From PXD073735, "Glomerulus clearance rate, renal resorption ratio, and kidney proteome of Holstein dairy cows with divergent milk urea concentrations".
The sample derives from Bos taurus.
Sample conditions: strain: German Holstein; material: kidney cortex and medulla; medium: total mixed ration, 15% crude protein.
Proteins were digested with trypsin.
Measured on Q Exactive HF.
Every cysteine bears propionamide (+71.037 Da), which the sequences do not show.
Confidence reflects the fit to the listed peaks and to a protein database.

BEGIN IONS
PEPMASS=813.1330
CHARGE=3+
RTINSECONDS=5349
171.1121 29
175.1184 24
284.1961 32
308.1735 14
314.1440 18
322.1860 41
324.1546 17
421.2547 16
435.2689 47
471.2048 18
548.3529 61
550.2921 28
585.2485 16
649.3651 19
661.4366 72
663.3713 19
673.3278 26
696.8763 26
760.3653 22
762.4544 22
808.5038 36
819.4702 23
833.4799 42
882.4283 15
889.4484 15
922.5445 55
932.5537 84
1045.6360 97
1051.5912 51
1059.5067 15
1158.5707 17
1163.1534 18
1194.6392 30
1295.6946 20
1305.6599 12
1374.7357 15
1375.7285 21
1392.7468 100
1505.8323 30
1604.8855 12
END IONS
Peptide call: IGIVELAHVLPTE(+14.02)ENFLLLFR
Est. probability: 90%
PTMs: methylation on E13
Chemical formula: C116H185N27O30
Calculated mass: 2436.3781 Da
Share of listed intensity explained: 77%
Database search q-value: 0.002
Source protein: Calbindin (CALB1, P04467)
Location: 73-93
Identified fragments:
m/z 171.1121: b2
m/z 175.1184: y1
m/z 284.1961: b3
m/z 322.1860: y2
m/z 421.2547: int. LAHV
m/z 435.2689: y3
m/z 471.2048: int. PTE(+14.02)E
m/z 548.3529: y4
m/z 585.2485: int. PTE(+14.02)EN
m/z 661.4366: y5
m/z 696.8763: y11 2+
m/z 808.5038: y6
m/z 833.4799: b8
m/z 922.5445: y7
m/z 932.5537: b9
m/z 1045.6360: b10
m/z 1051.5912: y8
m/z 1194.6392: y9
m/z 1295.6946: y10
m/z 1374.7357: y11-H2O
m/z 1375.7285: y11-NH3
m/z 1392.7468: y11
m/z 1505.8323: y12
m/z 1604.8855: y13